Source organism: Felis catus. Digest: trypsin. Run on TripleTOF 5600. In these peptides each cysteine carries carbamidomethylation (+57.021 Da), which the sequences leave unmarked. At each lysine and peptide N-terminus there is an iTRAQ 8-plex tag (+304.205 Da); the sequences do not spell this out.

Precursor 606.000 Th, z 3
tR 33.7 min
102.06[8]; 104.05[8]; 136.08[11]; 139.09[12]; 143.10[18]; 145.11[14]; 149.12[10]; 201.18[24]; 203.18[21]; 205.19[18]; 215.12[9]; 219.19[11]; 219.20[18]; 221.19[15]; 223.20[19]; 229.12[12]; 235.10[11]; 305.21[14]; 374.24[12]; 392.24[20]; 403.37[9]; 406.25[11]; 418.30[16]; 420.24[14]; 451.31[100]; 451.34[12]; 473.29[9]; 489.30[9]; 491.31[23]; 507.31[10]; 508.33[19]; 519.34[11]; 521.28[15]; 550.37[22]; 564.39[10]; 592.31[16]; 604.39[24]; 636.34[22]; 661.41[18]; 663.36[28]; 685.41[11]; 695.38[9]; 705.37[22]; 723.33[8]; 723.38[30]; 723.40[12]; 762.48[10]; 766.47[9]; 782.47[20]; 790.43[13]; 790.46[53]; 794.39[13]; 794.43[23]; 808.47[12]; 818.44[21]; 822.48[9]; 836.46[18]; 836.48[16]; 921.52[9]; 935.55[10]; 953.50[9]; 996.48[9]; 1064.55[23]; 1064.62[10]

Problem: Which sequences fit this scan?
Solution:
#1 SVLGEMETDVK (0.99)

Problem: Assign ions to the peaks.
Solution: 451.31 (y1) | 766.47 (y4) | 663.36 (y9++) | 392.24 (b1) | 491.31 (b2) | 604.39 (b3) | 661.41 (b4) | 790.46 (b5) | 921.52 (b6) | 473.29 (b2-H2O) | 104.05 (M immonium) | 305.21 (tag ion)

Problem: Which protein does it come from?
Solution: Cullin 7 (CUL7, A0ABI8AH14), residues 105 to 115.